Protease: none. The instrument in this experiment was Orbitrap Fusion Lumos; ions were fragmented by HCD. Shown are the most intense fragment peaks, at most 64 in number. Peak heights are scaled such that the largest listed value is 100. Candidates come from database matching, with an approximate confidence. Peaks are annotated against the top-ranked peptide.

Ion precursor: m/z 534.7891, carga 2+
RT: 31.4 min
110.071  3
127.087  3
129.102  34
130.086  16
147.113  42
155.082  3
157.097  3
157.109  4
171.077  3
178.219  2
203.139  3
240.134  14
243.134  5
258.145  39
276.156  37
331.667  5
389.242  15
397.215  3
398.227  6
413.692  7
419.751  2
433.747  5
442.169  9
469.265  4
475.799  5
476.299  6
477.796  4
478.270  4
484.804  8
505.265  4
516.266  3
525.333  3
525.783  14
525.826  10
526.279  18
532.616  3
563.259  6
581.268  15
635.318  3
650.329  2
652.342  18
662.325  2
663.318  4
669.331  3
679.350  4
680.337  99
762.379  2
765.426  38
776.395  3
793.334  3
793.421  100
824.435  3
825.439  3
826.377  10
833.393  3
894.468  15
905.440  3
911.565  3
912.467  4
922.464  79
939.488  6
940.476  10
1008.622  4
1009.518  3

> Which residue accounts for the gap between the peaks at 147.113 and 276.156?
Gap: 129.043 | Match: glutamate (E) | Residue mass: 129.043

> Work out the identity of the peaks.
147.11	y1
276.16	y2
389.24	y3
825.44	y7
912.47	y8
581.27	b5
680.34	b6
793.42	b7
397.22	b7^2
922.46	b8
129.10	y1-H2O
130.09	y1-NH3
258.15	y2-H2O
563.26	b5-H2O
662.33	b6-H2O
331.67	b6-H2O^2
776.40	b7-NH3
905.44	b8-NH3
652.34	a6
765.43	a7
894.47	a8
525.78	p-H2O^2
526.28	p-NH3^2
243.13	int. IE

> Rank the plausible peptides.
{"RSYSSVIEK": 0.99}